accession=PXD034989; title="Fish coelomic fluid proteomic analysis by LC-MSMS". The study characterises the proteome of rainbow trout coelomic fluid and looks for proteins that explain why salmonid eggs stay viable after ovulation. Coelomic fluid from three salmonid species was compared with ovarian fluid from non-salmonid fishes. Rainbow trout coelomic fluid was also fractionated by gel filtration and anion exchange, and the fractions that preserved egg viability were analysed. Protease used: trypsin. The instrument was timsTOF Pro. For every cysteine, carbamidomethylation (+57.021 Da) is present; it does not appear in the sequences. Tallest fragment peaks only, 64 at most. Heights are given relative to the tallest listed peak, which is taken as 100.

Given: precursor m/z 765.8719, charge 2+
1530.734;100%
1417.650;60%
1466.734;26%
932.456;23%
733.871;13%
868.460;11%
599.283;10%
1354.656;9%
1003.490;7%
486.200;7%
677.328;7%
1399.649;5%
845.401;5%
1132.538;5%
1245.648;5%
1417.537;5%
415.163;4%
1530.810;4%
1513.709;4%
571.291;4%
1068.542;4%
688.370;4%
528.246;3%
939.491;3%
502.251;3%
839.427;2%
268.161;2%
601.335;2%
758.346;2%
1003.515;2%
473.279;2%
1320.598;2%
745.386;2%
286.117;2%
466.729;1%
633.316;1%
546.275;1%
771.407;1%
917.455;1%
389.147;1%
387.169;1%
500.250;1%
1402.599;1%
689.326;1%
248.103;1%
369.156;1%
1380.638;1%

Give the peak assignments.
268.161 [b3], 389.147 [int GMEA], 415.163 [int PGME], 466.729 [y8(2+)], 473.279 [y4], 486.200 [int PGMEA], 500.250 [a5], 502.251 [y9(2+)], 528.246 [b5], 571.291 [a6], 599.283 [b6], 601.335 [y5], 688.370 [y6], 733.871 [prec-CH4SO(2+)], 771.407 [y7-CH4SO], 868.460 [y8-CH4SO], 932.456 [y8], 939.491 [y9-CH4SO], 1003.490 [y9], 1068.542 [y10-CH4SO], 1132.538 [y10], 1320.598 [y12], 1399.649 [y13-H2O], 1417.650 [y13], 1530.734 [prec]

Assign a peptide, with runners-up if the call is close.
IPGMEAPM[+15.9949]SQAQVR
Est. probability: 0.99

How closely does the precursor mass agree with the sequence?
m/z (calc) = 765.8738; error = -2.5 ppm.

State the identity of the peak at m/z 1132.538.
m/z 1132.538 is due to y10, that is, the last 10 residues (EAPMSQAQVR), charge 1+.